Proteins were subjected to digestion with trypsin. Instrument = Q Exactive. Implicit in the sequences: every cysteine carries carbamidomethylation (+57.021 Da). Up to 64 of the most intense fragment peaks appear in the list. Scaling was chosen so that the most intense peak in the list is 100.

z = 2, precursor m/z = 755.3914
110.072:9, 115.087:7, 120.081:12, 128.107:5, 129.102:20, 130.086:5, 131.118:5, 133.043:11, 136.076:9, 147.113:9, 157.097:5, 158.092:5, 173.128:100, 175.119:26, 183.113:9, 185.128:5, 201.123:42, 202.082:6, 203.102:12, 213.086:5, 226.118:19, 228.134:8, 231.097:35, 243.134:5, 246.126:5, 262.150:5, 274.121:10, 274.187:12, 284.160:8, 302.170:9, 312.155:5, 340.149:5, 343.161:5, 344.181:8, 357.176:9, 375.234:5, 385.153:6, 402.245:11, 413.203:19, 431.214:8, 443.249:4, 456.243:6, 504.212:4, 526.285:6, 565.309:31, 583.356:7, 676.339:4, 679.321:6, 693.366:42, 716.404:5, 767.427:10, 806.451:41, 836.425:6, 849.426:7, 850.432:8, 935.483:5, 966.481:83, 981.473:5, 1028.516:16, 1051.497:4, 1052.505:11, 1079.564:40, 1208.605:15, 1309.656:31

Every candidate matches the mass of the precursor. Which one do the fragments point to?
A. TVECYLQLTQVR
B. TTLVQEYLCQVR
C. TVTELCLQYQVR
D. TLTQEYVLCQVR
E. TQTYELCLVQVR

TVTELCLQYQVR, candidate C. Tally of matched b and y ions: 5 for A, 4 for B, 13 for C, 3 for D and 3 for E.

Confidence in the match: 0.99
Matched peaks: a2 at 173.128, y7 at 966.481, y5 at 693.366, b2 at 201.123, y6 at 806.451, y8 at 1079.564, int TE at 231.097, y10 at 1309.656, y4 at 565.309, y1 at 175.119, b4-H2O at 413.203, y9 at 1208.605, y2 at 274.187, int TE-CO at 203.102, Imm-C(cam) at 133.043, y3 at 402.245, int LC at 274.121, b2-H2O at 183.113, Imm-Y at 136.076, b3 at 302.170, b3-H2O at 284.160, int QV at 228.134, int TEL at 344.181, b4 at 431.214, b5-H2O at 526.285, int TE-H2O at 213.086, int LC-CO at 246.126, int EL at 243.134, y1-NH3 at 158.092, int TELC at 504.212, y5-NH3 at 676.339, int VTEL at 443.249
Another precursor seems to contribute: ADIGVAMGISGSDVSK, charge 2, m/z 753.88; its peaks: y1 at 147.113, b4 at 357.176, b5 at 456.243, y7 at 679.321, y9 at 849.426